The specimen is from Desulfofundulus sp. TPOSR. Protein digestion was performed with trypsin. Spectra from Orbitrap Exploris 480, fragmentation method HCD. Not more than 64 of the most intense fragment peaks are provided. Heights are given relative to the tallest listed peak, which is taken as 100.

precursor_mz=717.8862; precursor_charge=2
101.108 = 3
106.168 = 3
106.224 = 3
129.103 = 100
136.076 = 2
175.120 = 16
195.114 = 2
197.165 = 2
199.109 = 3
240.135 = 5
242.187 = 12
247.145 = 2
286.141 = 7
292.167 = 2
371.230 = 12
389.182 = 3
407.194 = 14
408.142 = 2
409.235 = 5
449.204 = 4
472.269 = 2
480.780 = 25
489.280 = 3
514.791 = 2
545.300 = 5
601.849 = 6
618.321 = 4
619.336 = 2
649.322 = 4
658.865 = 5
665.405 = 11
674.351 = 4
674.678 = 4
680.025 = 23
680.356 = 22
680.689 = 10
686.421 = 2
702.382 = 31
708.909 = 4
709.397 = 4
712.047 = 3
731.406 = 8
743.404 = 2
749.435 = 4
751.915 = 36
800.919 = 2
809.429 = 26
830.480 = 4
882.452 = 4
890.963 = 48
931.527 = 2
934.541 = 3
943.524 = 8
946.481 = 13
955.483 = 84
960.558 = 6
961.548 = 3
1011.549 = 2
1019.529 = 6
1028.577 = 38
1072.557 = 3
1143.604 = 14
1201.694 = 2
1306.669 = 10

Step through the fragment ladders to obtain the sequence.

The precursor has m/z 717.8862 and charge 2+, which gives a neutral mass of 1433.758 Da.

We read the y series from the C-terminus, starting from water plus a proton (19.018):
y1 175.120: +156.102 = R
y? 489.280: +314.160 = a gap, perhaps K + W
y? 618.321: +129.041 = E
y? 731.406: +113.085 = L/I
y? 830.480: +99.074 = V
y? 931.527: +101.047 = T
y? 1028.577: +97.050 = P
y? 1143.604: +115.027 = D
y? 1306.669: +163.065 = Y
The gap from the last y ion to the whole peptide (MH+) is 128.10, which corresponds to K

b series, reading in from the N-terminus, initial value a proton (1.007):
b2 292.167: +291.160 = a gap, perhaps K + Y
b3 407.194: +115.027 = D

The steps fix KYDPTVLE[314.160]R, where a mass stands for residues that they leave open. L = Leu or Ile.

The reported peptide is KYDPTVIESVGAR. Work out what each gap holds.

SVGA weighs 314.159, for the gap of 314.160.
Total: 1433.751 Da calculated, 1433.758 Da from the precursor.

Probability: 99%
Ions assigned:
* 175.120 = y(1)
* 489.280 = y(5)
* 618.321 = y(6)
* 731.406 = y(7)
* 830.480 = y(8)
* 931.527 = y(9)
* 1028.577 = y(10)
* 514.791 = y(10)^2
* 1143.604 = y(11)
* 1306.669 = y(12)
* 292.167 = b(2)
* 407.194 = b(3)
* 1011.549 = y(10)-NH3
* 389.182 = b(3)-H2O
* 101.108 = a(1)
* 136.076 = immonium Y